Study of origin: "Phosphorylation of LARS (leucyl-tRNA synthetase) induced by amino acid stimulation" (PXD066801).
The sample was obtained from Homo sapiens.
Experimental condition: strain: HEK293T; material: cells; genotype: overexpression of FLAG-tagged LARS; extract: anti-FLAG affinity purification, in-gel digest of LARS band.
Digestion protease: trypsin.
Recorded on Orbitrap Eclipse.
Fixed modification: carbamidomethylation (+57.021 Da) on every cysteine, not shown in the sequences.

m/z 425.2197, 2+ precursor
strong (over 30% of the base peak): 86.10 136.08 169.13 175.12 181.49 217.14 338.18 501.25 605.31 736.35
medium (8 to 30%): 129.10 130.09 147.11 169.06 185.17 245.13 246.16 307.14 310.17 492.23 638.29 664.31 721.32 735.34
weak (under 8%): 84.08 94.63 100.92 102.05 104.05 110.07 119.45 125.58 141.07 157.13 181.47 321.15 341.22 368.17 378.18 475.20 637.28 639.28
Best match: LMGQAMAK
Match confidence: probable
Modifications: none | Elemental formula: C35H64N10O10S2 | Calculated monoisotopic mass: 848.4248 Da | Matched intensity: 36% | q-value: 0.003 | Species: Homo sapiens | Precursor neutral mass: 848.425 Da
Peak labels: 147.11 (y1), 605.31 (y6), 736.35 (y7), 245.13 (b2), 501.25 (b5), 129.10 (y1-H2O), 130.09 (y1-NH3), 217.14 (a2), 84.08 (Imm-K-NH3), 86.10 (Imm-L/I), 104.05 (Imm-M)